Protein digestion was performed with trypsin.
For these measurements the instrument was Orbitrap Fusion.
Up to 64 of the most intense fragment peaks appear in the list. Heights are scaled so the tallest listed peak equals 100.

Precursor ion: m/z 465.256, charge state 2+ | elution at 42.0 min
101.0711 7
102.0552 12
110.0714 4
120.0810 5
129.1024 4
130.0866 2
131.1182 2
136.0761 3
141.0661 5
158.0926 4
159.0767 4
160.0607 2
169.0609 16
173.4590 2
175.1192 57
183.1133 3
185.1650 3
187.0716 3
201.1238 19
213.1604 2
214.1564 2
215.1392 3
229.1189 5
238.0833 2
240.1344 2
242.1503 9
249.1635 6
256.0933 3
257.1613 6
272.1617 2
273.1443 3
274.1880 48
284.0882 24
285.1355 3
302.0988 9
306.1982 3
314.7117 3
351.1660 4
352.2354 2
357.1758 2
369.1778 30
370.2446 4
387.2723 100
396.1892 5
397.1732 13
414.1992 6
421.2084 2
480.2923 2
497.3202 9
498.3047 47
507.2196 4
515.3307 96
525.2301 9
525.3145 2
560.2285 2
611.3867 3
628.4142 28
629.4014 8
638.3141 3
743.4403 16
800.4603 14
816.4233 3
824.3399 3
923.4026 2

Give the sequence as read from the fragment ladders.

The precursor has m/z 465.256 and charge 2+, which gives a neutral mass of 928.497 Da.

Start at 19.018 (water plus a proton) and follow the y series from the C-terminus:
y1 175.1192: +156.1014 = R
y2 274.1880: +99.0688 = V
y3 387.2723: +113.0843 = L/I
y4 515.3307: +128.0584 = Q
y5 628.4142: +113.0835 = L/I
y6 743.4403: +115.0261 = D
y7 800.4603: +57.0200 = G
End of the y ladder to MH+: 129.04 = E

b series read N-terminus first; origin at a proton (1.007):
b(n) 187.0716: +186.0643 = a gap consistent with W, or A + D, or E + G
b(n) 302.0988: +115.0272 = D

The match is the peptide EGDLQLVR. Its calculated mass is 928.498 Da. Note that the steps do not separate L from I.

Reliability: high, 99%
Fragment matches:
175.1192,y1+
274.1880,y2+
387.2723,y3+
515.3307,y4+
628.4142,y5+
314.7117,y5++
743.4403,y6+
800.4603,y7+
187.0716,b2+
302.0988,b3+
158.0926,y1-NH3+
257.1613,y2-NH3+
370.2446,y3-NH3+
497.3202,y4-H2O+
498.3047,y4-NH3+
611.3867,y5-NH3+
306.1982,y5-NH3++
169.0609,b2-H2O+
284.0882,b3-H2O+
397.1732,b4-H2O+
525.2301,b5-H2O+
638.3141,b6-H2O+
102.0552,a1+
159.0767,a2+
185.1650,int(LV-CO)
201.1238,int(DL-CO)
213.1604,int(LV)
214.1564,int(LQ-CO)
229.1189,int(DL)
242.1503,int(LQ)
357.1758,int(DLQ)
414.1992,int(GDLQ)
101.0711,immonium Q